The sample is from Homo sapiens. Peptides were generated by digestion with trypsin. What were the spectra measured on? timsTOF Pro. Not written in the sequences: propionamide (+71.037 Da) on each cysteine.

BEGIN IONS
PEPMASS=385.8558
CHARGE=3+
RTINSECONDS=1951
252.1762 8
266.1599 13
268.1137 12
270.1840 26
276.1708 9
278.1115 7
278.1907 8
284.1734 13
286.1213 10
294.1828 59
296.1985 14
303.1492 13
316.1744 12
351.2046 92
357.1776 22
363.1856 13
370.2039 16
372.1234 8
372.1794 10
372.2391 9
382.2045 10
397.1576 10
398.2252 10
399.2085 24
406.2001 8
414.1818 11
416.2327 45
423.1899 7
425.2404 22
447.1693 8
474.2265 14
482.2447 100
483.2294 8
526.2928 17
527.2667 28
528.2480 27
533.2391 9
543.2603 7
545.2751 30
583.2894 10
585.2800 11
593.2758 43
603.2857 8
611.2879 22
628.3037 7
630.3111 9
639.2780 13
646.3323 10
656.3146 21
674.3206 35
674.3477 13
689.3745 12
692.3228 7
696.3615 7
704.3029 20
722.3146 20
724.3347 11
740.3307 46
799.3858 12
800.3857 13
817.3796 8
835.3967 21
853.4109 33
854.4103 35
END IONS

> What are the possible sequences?
1. CKLEEMGFK	0.99

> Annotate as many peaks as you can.
276.1708 = y2-18; 286.1213 = b2-17; 294.1828 = y2; 303.1492 = b2; 351.2046 = y3; 372.1794 = LEE internal; 398.2252 = b3-18; 399.2085 = b3-17; 416.2327 = b3; 482.2447 = y4; 527.2667 = b4-18; 528.2480 = b4-17; 545.2751 = b4; 593.2758 = y5-18; 611.2879 = y5; 656.3146 = b5-18; 674.3206 = b5; 722.3146 = y6-18; 740.3307 = y6; 835.3967 = y7-18; 853.4109 = y7; 854.4103 = y7 M+1

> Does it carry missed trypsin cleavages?
missed=1; after K2.

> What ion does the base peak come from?
That's y4 at m/z 482.2447, in other words the last 4 residues (MGFK), charge 1+.

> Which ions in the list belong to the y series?
y2, y3, y4, y5, y6 and y7.

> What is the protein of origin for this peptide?
Septin-6 (SEPTIN6, Q14141), residues 301 to 309 (not unique: other genes encoding it, 1).